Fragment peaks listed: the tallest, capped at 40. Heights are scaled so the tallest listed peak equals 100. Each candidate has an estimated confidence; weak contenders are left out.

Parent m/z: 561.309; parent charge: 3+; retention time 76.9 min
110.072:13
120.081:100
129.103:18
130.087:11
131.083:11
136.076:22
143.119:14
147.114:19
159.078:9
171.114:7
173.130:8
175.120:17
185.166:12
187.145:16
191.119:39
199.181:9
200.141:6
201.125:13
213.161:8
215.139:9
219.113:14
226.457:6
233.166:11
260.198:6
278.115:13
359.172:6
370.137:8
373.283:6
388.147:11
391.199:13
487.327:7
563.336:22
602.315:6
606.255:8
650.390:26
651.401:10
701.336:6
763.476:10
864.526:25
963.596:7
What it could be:
#1 AFSAGGDIVTIYNLLK 99%
Mods: none | Elemental formula: C78H124N18O23 | Monoisotopic mass: 1680.9087 Da | Bond coverage: 10 of 15 | Observed mass: 1680.905 Da
Fragment matches:
120.08  imm. F
129.10  y1-18
130.09  y1-17
131.08  internal SA-28
136.08  imm. Y
147.11  y1
159.08  internal SA
173.13  internal VT-28
185.17  internal IV-28
187.15  y3^2
191.12  a2
201.13  internal VT
213.16  internal IV
215.14  internal TI
219.11  b2
260.20  y2
278.12  internal YN
359.17  b4-18
373.28  y3
391.20  internal IYN
487.33  y4
606.26  b7
650.39  y5
701.34  b8-18
763.48  y6
864.53  y7
963.60  y8

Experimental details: Enzyme used for proteolysis: trypsin. Fragmentation was carried out by HCD.